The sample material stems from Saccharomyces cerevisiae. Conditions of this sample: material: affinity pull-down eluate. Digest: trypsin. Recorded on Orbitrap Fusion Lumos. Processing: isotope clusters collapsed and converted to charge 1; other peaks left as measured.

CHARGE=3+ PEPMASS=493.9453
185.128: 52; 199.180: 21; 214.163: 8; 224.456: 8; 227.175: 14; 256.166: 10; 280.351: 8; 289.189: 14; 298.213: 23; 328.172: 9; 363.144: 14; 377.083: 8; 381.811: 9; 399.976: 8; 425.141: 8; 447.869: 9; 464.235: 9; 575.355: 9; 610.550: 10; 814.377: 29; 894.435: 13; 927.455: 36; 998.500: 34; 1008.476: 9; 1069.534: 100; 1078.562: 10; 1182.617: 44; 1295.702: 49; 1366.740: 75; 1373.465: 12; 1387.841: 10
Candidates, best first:
  IAILAAISAMVDAAK with a sodium ion in place of a proton (+21.982 Da) (unlocalised) - 90%
Peak annotations: 1069.53 is y(11) | 1366.74 is y(14) | 185.13 is b(2) | 1295.70 is y(13) | 1182.62 is y(12) | 927.46 is y(9) | 998.50 is y(10) | 814.38 is y(8) | 298.21 is b(3) | 199.18 is int. IL-CO | 227.18 is int. IL | 289.19 is y(3) | 256.17 is int. LAA | 464.24 is y(9)^2